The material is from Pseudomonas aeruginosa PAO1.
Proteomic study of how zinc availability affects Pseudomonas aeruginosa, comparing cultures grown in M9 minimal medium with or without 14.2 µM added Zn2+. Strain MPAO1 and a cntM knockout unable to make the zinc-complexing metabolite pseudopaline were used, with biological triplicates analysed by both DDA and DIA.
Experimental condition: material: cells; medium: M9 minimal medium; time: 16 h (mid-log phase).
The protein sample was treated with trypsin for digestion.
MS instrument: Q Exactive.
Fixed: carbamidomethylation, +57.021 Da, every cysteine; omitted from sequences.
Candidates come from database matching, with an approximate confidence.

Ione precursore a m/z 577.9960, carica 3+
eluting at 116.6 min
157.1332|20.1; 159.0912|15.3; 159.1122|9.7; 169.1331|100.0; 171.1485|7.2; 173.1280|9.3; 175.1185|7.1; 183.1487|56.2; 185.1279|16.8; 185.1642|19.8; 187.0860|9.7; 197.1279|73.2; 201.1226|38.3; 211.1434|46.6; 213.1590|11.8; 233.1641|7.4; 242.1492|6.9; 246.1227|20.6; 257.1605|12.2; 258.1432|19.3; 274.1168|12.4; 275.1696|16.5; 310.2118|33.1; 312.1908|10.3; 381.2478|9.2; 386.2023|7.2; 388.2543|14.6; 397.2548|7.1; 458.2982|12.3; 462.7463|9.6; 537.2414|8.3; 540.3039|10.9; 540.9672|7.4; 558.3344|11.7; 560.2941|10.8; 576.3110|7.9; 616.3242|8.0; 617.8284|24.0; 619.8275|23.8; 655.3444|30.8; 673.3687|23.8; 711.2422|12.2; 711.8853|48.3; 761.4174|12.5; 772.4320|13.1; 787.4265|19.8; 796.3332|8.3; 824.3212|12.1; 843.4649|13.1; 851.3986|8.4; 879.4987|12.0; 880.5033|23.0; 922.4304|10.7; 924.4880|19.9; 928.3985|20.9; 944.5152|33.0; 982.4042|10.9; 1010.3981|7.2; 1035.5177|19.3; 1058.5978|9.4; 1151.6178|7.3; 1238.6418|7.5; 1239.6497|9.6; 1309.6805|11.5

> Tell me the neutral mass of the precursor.
Subtract 1.00728 from the m/z and multiply the result by 3: 1730.966 Da.

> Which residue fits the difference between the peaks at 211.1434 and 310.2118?
With a residue mass of 99.0684, valine (V) matches the gap of 99.0684.

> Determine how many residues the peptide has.
17 residues.

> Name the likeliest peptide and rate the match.
IPVIASGGIHNLGDIQK (99%)

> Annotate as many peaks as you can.
183.1487	a2
711.8853	y14++
211.1434	b2
310.2118	b3
655.3444	y13++
619.8275	y12++
924.4880	y8
787.4265	y7
258.1432	y2-NH3
275.1696	y2
388.2543	y3
761.4174	y15++
257.1605	y2-H2O
1309.6805	y13
540.3039	y16+++
560.2941	y5
1239.6497	y12 M+1
462.7463	y8++
381.2478	int PVIA
576.3110	y11++
1238.6418	y12
1151.6178	y11